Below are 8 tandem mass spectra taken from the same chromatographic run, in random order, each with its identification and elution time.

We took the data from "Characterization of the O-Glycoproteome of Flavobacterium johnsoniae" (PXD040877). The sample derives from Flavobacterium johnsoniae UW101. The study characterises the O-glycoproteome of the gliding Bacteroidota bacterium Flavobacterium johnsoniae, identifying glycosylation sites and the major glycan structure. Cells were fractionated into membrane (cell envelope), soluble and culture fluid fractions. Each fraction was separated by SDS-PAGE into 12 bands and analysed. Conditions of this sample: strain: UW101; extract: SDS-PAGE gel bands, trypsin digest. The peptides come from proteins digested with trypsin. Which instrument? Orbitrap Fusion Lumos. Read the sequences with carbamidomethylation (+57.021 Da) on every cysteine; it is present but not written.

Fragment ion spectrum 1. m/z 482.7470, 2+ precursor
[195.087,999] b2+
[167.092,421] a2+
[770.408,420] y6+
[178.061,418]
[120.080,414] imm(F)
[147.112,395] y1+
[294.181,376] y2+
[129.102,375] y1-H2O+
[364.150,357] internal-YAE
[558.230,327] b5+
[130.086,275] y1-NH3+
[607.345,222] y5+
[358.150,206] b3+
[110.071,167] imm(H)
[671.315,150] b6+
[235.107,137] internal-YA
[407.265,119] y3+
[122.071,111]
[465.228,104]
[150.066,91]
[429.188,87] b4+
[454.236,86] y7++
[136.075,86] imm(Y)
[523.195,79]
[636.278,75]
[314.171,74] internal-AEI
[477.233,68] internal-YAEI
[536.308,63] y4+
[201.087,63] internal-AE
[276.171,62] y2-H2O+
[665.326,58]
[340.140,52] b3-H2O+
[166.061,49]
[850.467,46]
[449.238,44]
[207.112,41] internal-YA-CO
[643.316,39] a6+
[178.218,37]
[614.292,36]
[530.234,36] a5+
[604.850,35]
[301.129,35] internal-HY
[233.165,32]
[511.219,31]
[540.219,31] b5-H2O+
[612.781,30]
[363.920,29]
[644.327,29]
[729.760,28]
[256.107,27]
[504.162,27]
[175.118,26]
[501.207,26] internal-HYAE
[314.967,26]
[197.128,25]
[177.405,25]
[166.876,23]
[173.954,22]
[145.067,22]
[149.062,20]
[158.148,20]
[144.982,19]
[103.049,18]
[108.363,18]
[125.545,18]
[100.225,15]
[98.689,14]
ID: GHYAEIFK (confidence 0.99)
Retention time: 26.3 min

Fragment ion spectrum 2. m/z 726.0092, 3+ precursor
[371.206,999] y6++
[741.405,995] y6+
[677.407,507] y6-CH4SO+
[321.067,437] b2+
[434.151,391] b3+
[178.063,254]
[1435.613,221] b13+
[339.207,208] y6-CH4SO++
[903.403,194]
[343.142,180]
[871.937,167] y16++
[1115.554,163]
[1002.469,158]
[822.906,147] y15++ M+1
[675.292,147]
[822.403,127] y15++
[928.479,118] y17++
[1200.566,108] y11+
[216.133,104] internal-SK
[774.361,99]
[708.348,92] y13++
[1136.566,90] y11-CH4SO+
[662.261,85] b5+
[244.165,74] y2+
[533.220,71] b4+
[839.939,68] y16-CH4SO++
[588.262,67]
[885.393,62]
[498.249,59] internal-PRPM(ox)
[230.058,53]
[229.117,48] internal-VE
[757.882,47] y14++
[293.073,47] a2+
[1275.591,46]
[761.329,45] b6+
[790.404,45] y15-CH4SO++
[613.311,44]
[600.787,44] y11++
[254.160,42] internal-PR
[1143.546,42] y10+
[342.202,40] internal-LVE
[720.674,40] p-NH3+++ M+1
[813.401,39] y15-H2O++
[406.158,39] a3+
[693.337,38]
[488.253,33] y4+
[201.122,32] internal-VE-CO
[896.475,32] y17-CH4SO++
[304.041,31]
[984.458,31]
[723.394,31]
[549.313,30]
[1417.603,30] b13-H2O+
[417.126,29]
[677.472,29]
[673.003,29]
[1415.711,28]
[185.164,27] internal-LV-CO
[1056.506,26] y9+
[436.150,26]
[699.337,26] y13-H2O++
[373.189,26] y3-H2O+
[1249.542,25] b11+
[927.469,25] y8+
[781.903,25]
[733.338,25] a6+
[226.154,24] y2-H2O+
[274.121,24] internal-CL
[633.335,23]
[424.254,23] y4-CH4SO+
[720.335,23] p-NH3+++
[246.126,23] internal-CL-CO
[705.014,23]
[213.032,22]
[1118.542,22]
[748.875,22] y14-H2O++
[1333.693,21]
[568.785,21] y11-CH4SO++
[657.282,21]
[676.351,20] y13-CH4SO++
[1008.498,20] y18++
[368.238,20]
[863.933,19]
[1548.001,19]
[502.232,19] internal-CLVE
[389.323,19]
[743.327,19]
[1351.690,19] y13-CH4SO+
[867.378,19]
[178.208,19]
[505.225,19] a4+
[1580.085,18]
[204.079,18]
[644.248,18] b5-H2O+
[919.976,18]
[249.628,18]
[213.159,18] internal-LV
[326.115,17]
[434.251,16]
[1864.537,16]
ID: CCLVEVSKGSEADPRPM(ox)PK (confidence 0.99)
Retention time: 25.3 min

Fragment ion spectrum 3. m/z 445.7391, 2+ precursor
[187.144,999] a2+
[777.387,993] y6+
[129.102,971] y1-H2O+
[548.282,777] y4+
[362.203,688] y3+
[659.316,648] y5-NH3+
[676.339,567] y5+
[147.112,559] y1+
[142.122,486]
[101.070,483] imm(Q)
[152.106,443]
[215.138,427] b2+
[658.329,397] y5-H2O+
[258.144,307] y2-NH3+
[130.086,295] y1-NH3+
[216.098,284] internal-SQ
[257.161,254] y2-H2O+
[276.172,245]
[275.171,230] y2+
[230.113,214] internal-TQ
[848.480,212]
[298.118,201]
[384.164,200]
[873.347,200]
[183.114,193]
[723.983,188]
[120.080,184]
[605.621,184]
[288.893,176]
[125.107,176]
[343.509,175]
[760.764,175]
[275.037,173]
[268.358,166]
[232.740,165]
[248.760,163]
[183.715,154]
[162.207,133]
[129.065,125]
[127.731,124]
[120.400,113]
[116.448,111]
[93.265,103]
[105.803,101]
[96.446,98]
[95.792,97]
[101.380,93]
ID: LTQWSQK (confidence 0.99)
Retention time: 23.2 min

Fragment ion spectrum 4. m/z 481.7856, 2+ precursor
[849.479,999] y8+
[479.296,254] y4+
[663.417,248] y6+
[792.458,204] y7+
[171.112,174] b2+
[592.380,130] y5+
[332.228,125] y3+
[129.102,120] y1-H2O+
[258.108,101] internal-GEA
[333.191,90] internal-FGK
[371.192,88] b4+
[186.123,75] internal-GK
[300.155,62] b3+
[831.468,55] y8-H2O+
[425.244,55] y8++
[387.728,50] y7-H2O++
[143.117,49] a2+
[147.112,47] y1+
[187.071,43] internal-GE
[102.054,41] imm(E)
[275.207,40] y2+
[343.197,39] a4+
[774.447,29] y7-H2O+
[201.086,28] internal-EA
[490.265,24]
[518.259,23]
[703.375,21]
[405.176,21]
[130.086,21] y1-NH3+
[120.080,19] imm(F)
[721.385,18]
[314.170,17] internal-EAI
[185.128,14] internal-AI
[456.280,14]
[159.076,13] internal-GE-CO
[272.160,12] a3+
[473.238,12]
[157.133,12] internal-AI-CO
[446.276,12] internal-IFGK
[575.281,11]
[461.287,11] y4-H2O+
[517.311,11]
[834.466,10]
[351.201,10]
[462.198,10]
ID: IGEAIFGKK (confidence 0.99)
Retention time: 27.8 min

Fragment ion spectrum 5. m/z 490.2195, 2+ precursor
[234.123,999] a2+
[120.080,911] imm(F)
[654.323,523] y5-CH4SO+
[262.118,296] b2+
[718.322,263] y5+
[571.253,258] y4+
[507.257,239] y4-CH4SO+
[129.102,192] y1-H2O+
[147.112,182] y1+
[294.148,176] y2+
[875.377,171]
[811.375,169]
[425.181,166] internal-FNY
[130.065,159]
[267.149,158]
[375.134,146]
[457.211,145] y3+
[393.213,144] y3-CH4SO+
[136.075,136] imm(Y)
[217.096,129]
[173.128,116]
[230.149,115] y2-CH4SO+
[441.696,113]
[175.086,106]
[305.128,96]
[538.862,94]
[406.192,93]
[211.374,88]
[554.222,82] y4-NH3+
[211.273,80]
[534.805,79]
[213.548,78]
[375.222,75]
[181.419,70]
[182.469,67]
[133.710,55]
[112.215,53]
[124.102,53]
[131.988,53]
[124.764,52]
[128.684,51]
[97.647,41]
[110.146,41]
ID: NFFNYM(ox)K (confidence 0.99)
Retention time: 31.8 min

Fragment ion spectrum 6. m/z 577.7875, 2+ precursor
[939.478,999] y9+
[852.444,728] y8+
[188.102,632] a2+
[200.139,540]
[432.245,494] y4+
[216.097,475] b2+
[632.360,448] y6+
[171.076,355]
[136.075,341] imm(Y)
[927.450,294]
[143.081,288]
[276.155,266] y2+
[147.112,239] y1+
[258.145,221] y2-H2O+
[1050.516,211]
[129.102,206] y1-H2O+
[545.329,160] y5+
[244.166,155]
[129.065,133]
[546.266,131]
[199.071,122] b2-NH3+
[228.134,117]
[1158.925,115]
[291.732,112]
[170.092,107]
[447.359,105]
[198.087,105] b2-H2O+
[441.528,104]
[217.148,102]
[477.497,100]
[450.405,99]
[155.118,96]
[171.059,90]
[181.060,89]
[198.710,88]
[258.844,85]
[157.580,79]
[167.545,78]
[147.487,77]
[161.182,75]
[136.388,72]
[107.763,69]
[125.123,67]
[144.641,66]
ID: NTSGYSIGVEK (confidence 0.99)
Retention time: 27.2 min

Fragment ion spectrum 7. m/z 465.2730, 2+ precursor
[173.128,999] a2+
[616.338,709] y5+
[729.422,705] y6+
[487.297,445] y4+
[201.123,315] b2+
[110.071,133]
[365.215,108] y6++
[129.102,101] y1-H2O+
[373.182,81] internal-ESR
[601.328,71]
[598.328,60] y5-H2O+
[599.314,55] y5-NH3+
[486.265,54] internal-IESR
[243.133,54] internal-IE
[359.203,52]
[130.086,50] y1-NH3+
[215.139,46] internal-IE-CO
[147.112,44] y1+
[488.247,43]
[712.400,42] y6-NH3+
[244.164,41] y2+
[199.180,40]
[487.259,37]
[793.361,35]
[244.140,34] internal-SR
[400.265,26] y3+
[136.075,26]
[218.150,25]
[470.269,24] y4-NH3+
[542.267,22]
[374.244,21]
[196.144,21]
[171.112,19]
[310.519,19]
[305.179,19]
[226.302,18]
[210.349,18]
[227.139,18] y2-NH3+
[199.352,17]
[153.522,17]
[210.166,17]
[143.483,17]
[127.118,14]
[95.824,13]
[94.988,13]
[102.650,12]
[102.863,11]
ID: SLIESRPK (confidence 0.99)
Retention time: 21.7 min

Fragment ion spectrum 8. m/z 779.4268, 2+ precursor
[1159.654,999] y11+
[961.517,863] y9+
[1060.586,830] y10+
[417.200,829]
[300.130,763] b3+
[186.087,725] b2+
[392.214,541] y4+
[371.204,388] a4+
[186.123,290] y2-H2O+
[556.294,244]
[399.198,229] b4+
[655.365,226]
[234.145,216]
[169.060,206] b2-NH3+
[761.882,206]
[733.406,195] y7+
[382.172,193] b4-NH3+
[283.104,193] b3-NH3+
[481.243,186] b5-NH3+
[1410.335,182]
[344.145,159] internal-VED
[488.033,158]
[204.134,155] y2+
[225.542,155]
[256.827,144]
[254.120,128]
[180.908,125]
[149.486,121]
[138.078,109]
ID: GQNVVVVEDLISTGK (confidence 0.99)
Retention time: 43.2 min